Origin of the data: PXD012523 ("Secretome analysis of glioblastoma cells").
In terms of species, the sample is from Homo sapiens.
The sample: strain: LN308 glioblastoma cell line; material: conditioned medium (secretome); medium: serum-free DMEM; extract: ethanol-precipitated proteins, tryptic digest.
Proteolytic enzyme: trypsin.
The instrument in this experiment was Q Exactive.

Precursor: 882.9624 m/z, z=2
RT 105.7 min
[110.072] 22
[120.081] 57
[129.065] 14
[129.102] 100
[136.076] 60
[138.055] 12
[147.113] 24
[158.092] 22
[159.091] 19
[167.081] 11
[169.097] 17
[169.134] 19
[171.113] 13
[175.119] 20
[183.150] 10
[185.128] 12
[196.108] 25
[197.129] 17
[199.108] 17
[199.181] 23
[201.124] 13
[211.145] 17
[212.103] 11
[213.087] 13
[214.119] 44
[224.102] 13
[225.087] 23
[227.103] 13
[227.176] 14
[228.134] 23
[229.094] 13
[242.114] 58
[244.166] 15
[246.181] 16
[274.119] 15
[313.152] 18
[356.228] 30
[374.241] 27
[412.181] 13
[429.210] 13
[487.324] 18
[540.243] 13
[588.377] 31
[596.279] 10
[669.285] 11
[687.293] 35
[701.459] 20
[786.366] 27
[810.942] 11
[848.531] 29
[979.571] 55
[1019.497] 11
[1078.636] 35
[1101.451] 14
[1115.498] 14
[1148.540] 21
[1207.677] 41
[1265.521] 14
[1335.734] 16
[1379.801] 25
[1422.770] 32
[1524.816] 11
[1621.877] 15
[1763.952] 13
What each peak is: 147.113 (y1) | 246.181 (y2) | 374.241 (y3) | 487.324 (y4) | 588.377 (y5) | 701.459 (y6) | 848.531 (y7) | 979.571 (y8) | 1078.636 (y9) | 1207.677 (y10) | 1335.734 (y11) | 1422.770 (y12) | 810.942 (y14(2+)) | 242.114 (b2) | 687.293 (b6) | 786.366 (b7) | 129.102 (y1-H2O) | 356.228 (y3-H2O) | 224.102 (b2-H2O) | 412.181 (b4-H2O) | 540.243 (b5-H2O) | 669.285 (b6-H2O) | 214.119 (a2) | 171.113 (int PT-CO) | 199.108 (int PT) | 228.134 (int QV) | 120.081 (imm(F))
Proposed sequence: (+57.02)-SPTSQEVMFLTIQVK (highly likely)
Modifications: carbamidomethylation on the N-terminus; Formula: C78H129N19O25S; Intensity explained: 56%; Cleavages seen: 14 of 14; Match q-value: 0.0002; Source protein: Alpha-2-macroglobulin (A2M, Q7SIH1); Location: 94-108; Observed mass: 1763.910 Da; Order not fixed by the main ion series: none